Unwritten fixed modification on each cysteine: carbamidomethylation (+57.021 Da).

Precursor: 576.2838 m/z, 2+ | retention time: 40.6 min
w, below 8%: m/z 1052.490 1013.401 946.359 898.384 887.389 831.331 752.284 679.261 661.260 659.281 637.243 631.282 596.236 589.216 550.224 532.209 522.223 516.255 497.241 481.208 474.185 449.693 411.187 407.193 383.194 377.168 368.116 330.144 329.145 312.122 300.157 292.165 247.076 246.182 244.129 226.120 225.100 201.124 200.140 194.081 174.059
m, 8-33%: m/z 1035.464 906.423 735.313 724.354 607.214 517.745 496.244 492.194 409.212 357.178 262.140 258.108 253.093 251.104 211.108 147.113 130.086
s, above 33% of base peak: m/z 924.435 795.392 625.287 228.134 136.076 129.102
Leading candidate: VQEAVESM(+31.99)VK
Conf.: 0.90
Explained intensity: 62%
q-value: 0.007
Protein: Protein FAM136A (FAM136A, Q96C01)
Residues: 9-18
Measured neutral mass: 1150.553 Da
Order not shown by the fragments: none
Interpreted peaks:
m/z 147.113: y1
m/z 246.182: y2
m/z 409.212: y3
m/z 496.244: y4
m/z 625.287: y5
m/z 724.354: y6
m/z 795.392: y7
m/z 924.435: y8
m/z 1052.490: y9
m/z 228.134: b2
m/z 357.178: b3
m/z 129.102: y1-18
m/z 130.086: y1-17
m/z 906.423: y8-18
m/z 1035.464: y9-17
m/z 517.745: y9-18^2+
m/z 211.108: b2-17
m/z 411.187: b4-17
m/z 200.140: a2
m/z 258.108: QE internal
m/z 300.157: EAV internal
m/z 329.145: QEA internal

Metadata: The sample analysed here came from Homo sapiens. The protease used was trypsin. How were the spectra acquired? On Orbitrap Exploris 480, using HCD.